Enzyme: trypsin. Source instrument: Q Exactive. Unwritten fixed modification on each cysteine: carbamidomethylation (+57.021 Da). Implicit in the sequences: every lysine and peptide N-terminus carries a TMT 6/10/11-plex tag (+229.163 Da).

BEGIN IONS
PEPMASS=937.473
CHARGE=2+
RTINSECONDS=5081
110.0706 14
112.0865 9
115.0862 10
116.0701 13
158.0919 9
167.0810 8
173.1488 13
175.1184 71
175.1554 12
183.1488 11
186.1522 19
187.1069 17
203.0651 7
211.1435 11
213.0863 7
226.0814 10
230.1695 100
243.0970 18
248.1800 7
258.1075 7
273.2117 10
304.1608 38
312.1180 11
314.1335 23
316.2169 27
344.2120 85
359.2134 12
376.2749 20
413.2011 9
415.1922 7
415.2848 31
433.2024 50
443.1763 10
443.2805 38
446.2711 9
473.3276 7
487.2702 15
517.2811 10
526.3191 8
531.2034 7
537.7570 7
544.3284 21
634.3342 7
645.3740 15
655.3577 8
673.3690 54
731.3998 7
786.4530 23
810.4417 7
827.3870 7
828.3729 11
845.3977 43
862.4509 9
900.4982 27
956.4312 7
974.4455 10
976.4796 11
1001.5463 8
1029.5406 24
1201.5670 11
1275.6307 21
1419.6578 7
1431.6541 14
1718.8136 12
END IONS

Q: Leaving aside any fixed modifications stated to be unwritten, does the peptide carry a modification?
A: Yes, deamidation on N11.

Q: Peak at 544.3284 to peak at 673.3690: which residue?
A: Delta = 129.0406; match: glutamate (E) (residue mass 129.0426).

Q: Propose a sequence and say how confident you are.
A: NVTELNEPLSN(deam)EER (99%)

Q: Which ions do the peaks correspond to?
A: whole tag at 230.1695, b1 at 344.2120, y1 at 175.1184, b4 at 673.3690, y3 at 433.2024, y7 at 845.3977, b2 at 443.2805, y2 at 304.1608, a2 at 415.2848, b6 at 900.4982, a1 at 316.2169, b7 at 1029.5406, b5 at 786.4530, b3 at 544.3284, a4 at 645.3740, y12 at 1431.6541, internal PL-28 at 183.1488, y7-17 at 828.3729, y10 at 1201.5670, internal PL at 211.1435, y8 at 974.4455, y1-17 at 158.0919, imm(R-17) at 112.0865, internal PLSN(deam) at 413.2011, b4-18 at 655.3577, b3-18 at 526.3191, a7 at 1001.5463, y3-18 at 415.1922, internal SN(deam) at 203.0651, y4-17 at 531.2034, y7-18 at 827.3870, y8-18 at 956.4312

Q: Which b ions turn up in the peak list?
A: b1, b2, b3, b4, b5, b6 and b7.